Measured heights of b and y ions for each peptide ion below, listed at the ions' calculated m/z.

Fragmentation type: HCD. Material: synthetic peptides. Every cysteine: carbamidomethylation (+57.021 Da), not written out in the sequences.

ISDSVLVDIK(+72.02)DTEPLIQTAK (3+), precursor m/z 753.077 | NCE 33
-----
1315.710 : 9 = y11,
1115.594 : 33 = y10,
1072.570 : 10 = y19++,
1000.567 : 15 = y9,
942.514 : 7 = b9,
899.520 : 10 = y8,
829.430 : 16 = b8,
770.477 : 100 = y7,
714.403 : 17 = b7,
673.424 : 7 = y6,
615.335 : 7 = b6,
560.340 : 16 = y5,
502.251 : 18 = b5,
447.256 : 24 = y4,
403.182 : 10 = b4,
385.742 : 21 = y7++,
319.198 : 15 = y3,
316.150 : 27 = b3,
218.150 : 5 = y2,
201.123 : 18 = b2,
147.113 : 22 = y1
-----

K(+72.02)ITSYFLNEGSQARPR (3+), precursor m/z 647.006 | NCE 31
-----
1168.589 : 1 = b9,
1014.508 : 2 = y9,
900.465 : 1 = y8,
869.947 : 16 = y15++,
834.423 : 1 = b14++,
813.405 : 100 = y14++,
812.419 : 1 = b6,
771.422 : 3 = y7,
762.881 : 24 = y13++,
720.854 : 2 = b12++,
719.365 : 12 = y12++,
714.401 : 3 = y6,
656.825 : 1 = b11++,
637.834 : 25 = y11++,
564.299 : 7 = y10++,
507.757 : 4 = y9++,
502.287 : 7 = b4,
450.736 : 3 = y8++,
428.273 : 2 = y3,
415.255 : 15 = b3,
386.215 : 4 = y7++,
357.704 : 1 = y6++,
314.207 : 15 = b2,
272.172 : 11 = y2,
250.159 : 1 = y4++,
175.119 : 22 = y1
-----

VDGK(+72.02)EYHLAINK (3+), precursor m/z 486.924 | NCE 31
-----
1244.663 : 1 = y10,
1198.610 : 1 = b10,
1187.642 : 1 = y9,
1085.526 : 1 = b9,
1014.489 : 1 = b8,
987.526 : 36 = y8,
901.405 : 1 = b7,
858.483 : 30 = y7,
764.346 : 1 = b6,
695.420 : 26 = y6,
680.349 : 100 = y11++,
622.835 : 82 = y10++,
601.283 : 1 = b5,
594.325 : 14 = y9++,
558.361 : 29 = y5,
543.267 : 5 = b9++,
507.748 : 1 = b8++,
494.267 : 19 = y8++,
472.240 : 2 = b4,
451.206 : 2 = b7++,
445.277 : 40 = y4,
429.745 : 11 = y7++,
374.240 : 23 = y3,
348.214 : 6 = y6++,
279.684 : 1 = y5++,
272.124 : 8 = b3,
261.156 : 73 = y2,
215.103 : 51 = b2,
147.113 : 44 = y1
-----

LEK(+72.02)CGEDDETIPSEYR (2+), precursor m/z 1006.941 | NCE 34
-----
1410.602 : 12 = y12,
1224.538 : 8 = y10,
1109.511 : 11 = y9,
865.441 : 15 = y7,
651.310 : 100 = y5,
443.250 : 20 = b3,
338.182 : 31 = y2,
243.134 : 6 = b2,
175.119 : 47 = y1
-----

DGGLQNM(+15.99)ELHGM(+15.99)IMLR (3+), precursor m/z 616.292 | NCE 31
-----
1504.707 : 1 = y12,
1115.570 : 5 = y9,
986.527 : 4 = y8,
873.443 : 27 = y7,
752.857 : 28 = y12++,
736.384 : 24 = y6,
732.298 : 1 = b7,
688.828 : 27 = y11++,
679.363 : 2 = y5,
631.806 : 7 = y10++,
585.263 : 22 = b6,
556.245 : 4 = b10++,
532.328 : 11 = y4,
493.767 : 6 = y8++,
471.220 : 1 = b5,
437.225 : 11 = y7++,
419.243 : 4 = y3,
343.161 : 14 = b4,
288.203 : 12 = y2,
230.077 : 100 = b3,
210.125 : 1 = y3++,
175.119 : 68 = y1,
173.056 : 34 = b2
-----

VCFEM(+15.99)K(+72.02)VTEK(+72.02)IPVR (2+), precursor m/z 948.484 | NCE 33
-----
1636.861 : 7 = y12,
1489.793 : 9 = y11,
1360.750 : 11 = y10,
1213.715 : 36 = y9,
1013.599 : 55 = y8,
914.531 : 88 = y7,
813.483 : 17 = y6,
684.440 : 21 = y5,
680.879 : 1 = y10++,
607.361 : 2 = y9++,
484.324 : 19 = y4,
371.240 : 100 = y3,
274.187 : 2 = y2,
175.119 : 27 = y1
-----

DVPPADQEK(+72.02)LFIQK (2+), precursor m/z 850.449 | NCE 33
-----
1485.795 : 7 = y12,
1388.742 : 18 = y11,
1291.689 : 8 = y10,
1220.652 : 7 = y9,
1105.625 : 6 = y8,
977.567 : 3 = y7,
848.524 : 5 = y6,
743.401 : 100 = y12++,
694.875 : 22 = y11++,
648.408 : 6 = y5,
535.324 : 13 = y4,
388.255 : 18 = y3,
312.155 : 7 = b3,
275.171 : 22 = y2,
215.103 : 9 = b2,
147.113 : 18 = y1
-----

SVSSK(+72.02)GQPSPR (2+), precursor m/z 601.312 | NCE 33
-----
1015.517 : 100 = y9,
928.485 : 29 = y8,
841.453 : 24 = y7,
746.368 : 1 = b7,
641.337 : 81 = y6,
618.309 : 1 = b6,
584.315 : 12 = y5,
561.288 : 2 = b5,
508.262 : 3 = y9++,
464.746 : 3 = y8++,
456.257 : 82 = y4,
421.230 : 9 = y7++,
361.172 : 1 = b4,
274.140 : 8 = b3,
272.172 : 10 = y2,
187.108 : 32 = b2,
175.119 : 3 = y1
-----